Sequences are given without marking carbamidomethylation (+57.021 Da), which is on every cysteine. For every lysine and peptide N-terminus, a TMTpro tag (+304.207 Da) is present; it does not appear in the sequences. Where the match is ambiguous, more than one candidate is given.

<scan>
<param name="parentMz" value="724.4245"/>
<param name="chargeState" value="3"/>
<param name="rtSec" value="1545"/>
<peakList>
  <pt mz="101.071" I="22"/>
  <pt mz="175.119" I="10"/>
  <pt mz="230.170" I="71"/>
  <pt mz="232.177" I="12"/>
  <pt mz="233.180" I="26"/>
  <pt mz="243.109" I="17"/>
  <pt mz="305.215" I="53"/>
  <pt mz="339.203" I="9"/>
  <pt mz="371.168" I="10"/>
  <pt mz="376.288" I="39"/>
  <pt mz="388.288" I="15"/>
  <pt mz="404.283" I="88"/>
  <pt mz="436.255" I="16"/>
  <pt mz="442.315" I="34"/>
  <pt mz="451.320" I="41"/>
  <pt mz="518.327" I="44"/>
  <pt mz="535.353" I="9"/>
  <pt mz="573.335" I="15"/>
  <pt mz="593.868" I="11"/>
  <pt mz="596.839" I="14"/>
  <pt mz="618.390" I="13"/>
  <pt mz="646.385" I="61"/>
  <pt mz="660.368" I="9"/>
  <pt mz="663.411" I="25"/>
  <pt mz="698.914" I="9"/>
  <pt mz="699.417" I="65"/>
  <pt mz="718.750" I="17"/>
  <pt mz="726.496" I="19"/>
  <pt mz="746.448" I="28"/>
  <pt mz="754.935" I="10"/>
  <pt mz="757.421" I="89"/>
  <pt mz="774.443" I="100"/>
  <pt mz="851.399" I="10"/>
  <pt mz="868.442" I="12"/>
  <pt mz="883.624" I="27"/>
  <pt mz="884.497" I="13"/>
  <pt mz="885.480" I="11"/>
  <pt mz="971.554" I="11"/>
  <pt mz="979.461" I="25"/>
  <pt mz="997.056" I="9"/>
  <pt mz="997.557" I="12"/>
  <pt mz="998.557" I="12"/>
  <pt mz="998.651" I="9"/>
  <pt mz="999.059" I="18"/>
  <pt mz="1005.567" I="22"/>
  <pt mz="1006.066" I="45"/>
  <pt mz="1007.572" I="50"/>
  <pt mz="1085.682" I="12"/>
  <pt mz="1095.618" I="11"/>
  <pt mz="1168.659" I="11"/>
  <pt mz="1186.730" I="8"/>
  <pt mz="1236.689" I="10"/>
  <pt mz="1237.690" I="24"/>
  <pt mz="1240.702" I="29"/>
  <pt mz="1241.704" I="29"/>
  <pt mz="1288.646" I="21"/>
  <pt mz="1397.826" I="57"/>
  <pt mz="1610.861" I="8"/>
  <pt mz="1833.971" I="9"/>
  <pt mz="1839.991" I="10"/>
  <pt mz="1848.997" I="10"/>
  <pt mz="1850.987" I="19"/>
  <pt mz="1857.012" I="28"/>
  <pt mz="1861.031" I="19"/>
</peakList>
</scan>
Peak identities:
  101.071 Imm-Q
  243.109 internal-NQ
  305.215 tag ion
  371.168 internal-NQQ
  376.288 a1
  404.283 b1
  442.315 y2 2+
  451.320 y1
  518.327 b2
  593.868 y5 2+
  618.390 a3
  646.385 b3
  699.417 y7 2+
  718.750 precursor-NH3 3+
  746.448 a4
  754.935 y8-NH3 2+
  757.421 b4-NH3
  774.443 b4
  883.624 y2
  884.497 y10 2+
  998.651 y3
  1085.682 y4
  1186.730 y5
  1288.646 b9
  1397.826 y7
Proposed peptide: VNQQPNTSDKK, probability 99%
PTMs: only the fixed ones
Chemical formula: C75[13C]21H162N20[15N]6O29
Precursor error: -0.5 ppm
Matched intensity: 55%
Backbone bonds with an ion: 9 of 10
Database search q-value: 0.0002
Taxon: Homo sapiens
Residues the ladder does not order: P5-N6

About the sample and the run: Protease: trypsin. Acquired with HCD fragmentation.